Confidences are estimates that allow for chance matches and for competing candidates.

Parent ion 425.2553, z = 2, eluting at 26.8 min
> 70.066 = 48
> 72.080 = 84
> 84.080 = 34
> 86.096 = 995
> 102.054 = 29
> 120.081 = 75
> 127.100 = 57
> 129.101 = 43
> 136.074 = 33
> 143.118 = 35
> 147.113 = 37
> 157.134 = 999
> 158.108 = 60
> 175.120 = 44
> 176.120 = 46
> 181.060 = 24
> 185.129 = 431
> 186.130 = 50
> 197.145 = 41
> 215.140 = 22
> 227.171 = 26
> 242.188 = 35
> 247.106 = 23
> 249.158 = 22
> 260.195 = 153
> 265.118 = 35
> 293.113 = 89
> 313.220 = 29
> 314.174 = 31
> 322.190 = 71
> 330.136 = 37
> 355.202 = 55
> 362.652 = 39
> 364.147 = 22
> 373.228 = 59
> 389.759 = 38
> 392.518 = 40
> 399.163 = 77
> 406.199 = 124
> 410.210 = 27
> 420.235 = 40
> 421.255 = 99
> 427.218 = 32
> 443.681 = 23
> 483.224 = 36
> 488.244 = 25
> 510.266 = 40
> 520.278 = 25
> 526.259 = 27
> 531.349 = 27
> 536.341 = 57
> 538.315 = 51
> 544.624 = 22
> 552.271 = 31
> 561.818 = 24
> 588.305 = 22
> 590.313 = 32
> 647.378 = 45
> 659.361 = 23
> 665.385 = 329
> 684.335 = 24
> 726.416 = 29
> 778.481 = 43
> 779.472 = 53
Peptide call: AIEYLLK
Match probability: 95%
Other contenders: none close
PTMs: none; Elemental formula: C41H68N8O11; Intensity explained: 67%; Cleavages seen: 5 of 6; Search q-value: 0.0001; Residues the ladder does not order: Y4-L5
Fragment annotation:
y1	147.113
y2	260.195
y4	536.341
y5	665.385
y6	778.481
b2	185.129
b3	314.174
b5	590.313
y1-H2O	129.101
y2-H2O	242.188
y5-H2O	647.378
a2	157.134
EY-CO internal	265.118
EY internal	293.113
IEY internal	406.199
imm(K-NH3)	84.080
imm(L/I)	86.096
imm(E)	102.054
imm(Y)	136.074
b2 13C	186.130

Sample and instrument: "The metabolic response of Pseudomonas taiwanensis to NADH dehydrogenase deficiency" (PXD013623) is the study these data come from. Sample origin: Pseudomonas taiwanensis. Experimental condition: strain: VLB120; material: cells. Enzymatic digestion was performed using trypsin. Which instrument? 6550 iFunnel Q-TOF LC/MS.